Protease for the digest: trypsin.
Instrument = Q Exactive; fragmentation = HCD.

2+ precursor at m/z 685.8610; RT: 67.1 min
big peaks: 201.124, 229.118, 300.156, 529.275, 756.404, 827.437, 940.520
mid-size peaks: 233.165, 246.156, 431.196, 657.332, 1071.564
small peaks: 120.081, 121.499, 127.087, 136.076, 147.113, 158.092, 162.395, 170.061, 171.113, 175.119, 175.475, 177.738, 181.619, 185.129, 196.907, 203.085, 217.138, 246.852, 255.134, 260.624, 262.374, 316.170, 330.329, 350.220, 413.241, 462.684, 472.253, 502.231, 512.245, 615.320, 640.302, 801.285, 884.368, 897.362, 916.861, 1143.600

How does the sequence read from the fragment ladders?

From precursor m/z 685.8610 and charge 2+, the neutral mass comes to 1369.707 Da.

The y-ion series, read from the C-terminus, with a start of 19.018 (water plus a proton):
y1 175.119: +156.101 = R
y2 246.156: +71.037 = A
y4 472.253: +226.097 = perhaps E + P (order unknown)
y5 529.275: +57.022 = G
y6 657.332: +128.057 = Q
y7 756.404: +99.072 = V
y8 827.437: +71.033 = A
y9 940.520: +113.083 = L/I
y10 1071.564: +131.044 = M
Step from the last y ion to MH+: 299.15 = perhaps L/I + W (order unknown)

Take a proton (1.007) as the start and read the b series from the N-terminus:
b2 229.118: +228.111 = perhaps D + L/I, or E + V, or M + P (order unknown)
b3 300.156: +71.038 = A
b4 431.196: +131.040 = M
b6 615.320: +184.124 = perhaps A + L/I (order unknown)

Result: (228.111 Da)AMLAVQG(226.097 Da)AR, incomplete where a mass is shown. Read L as L or I.

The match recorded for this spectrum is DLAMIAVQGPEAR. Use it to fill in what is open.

The gap of 228.111 is DL, calculated 228.111.
The gap of 226.097 is PE, calculated 226.095.
Whole peptide: calculated 1369.702 Da, measured 1369.707.

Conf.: 99%
Peaks accounted for: y1-NH3 at 158.092; int. AV at 171.113; y1 at 175.119; int. LA at 185.129; a2 at 201.124; int. AM at 203.085; b2 at 229.118; y2 at 246.156; b3 at 300.156; int. LAM at 316.170; b4 at 431.196; y4 at 472.253; y5-NH3 at 512.245; y5 at 529.275; b6 at 615.320; y6-NH3 at 640.302; y6 at 657.332; y7 at 756.404; y8 at 827.437; y9 at 940.520; y10 at 1071.564